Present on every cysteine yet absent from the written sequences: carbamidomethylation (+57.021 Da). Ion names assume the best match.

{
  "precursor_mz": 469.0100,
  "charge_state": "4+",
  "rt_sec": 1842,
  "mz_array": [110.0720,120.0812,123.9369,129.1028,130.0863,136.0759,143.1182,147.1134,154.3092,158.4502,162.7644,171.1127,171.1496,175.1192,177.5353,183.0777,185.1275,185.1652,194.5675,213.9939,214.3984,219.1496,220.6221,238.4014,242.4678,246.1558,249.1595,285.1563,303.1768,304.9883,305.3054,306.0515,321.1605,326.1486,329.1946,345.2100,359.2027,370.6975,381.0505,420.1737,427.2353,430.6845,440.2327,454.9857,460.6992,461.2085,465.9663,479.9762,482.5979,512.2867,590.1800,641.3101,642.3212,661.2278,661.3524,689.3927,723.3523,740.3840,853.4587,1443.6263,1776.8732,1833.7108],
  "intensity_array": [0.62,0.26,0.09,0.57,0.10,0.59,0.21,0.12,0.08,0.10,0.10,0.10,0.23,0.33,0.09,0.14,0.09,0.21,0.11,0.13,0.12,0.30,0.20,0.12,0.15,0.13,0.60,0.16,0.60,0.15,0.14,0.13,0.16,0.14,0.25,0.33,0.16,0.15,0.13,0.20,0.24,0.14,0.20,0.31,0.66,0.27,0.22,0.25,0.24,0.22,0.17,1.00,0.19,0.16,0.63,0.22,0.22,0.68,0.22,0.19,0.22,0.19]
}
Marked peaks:
m/z 175.12: y1 +R
m/z 246.16: y2 +A
m/z 303.18: y3 +G
m/z 440.23: y4 +H
m/z 220.62: y4^2
m/z 641.31: y6 +SN
m/z 321.16: y6^2
m/z 740.38: y7 +V
m/z 370.70: y7^2
m/z 853.46: y8 +L
m/z 427.24: y8^2
m/z 285.16: y8^3
m/z 512.29: y10^2 +GI
m/z 482.60: y14^3
m/z 723.35: y7-NH3
m/z 183.08: b2-H2O
m/z 359.20: b7-H2O^2
m/z 110.07: immonium H
Best hit: EAVKHGLN(deam)GILVSNHGAR
Match probability: 55%
Other candidates: EAVKHGLNGILVSNHGAR selected as M+1 35%
Either deamidation, or the instrument picked a heavier isotope.

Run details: The biological source of the sample is Homo sapiens. Proteins were digested with trypsin. Ions fragmented via HCD.